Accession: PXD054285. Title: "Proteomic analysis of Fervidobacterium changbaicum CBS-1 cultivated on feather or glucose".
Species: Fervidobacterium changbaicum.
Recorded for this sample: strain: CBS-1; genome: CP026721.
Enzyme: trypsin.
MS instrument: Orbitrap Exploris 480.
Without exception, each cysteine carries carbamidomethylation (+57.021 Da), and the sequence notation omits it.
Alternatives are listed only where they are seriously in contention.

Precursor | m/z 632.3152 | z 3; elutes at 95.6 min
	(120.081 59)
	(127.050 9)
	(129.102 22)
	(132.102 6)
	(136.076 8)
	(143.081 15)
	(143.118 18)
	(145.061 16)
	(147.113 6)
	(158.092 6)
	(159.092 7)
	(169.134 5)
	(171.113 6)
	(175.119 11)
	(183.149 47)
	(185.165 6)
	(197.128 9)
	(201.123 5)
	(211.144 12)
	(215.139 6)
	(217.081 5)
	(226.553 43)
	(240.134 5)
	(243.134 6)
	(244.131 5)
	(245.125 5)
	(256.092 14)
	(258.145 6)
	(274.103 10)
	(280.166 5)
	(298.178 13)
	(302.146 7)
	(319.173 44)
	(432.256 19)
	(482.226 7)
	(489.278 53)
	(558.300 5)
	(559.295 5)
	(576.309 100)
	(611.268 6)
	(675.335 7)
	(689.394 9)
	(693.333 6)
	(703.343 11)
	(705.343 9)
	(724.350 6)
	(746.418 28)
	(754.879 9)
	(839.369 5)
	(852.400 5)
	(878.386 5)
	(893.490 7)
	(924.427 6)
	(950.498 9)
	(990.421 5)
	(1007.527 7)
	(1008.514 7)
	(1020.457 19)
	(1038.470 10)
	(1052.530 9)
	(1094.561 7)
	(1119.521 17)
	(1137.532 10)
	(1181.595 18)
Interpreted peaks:
y1+ +K: 147.11
y4+ +GYD: 482.23
y5+ +E: 611.27
y6+ +L: 724.35
y8+ +EA: 924.43
y9+ +K: 1052.53
y12++ +DEL: 705.34
y13++ +V: 754.88
b2+ +GS: 145.06
b3+ +E: 274.10
y1-H2O+: 129.10
y2-H2O+: 244.13
b2-H2O+: 127.05
b3-H2O+: 256.09
Imm-Y: 136.08
Best match: GSEIVDELKEALEGYDK (confidence 90%)
Modified residues: none; Formula: C82H131N19O32; Calculated mass: 1893.9208 Da; Cleavages seen: 10 of 16; Protein: Cysteine hydrolase (CBS1_01440, A0ABX5QQA4); Protein positions: 73-89; Residues whose order the peaks leave open: G1-S2, D6-L8, E10-A11, G14-D16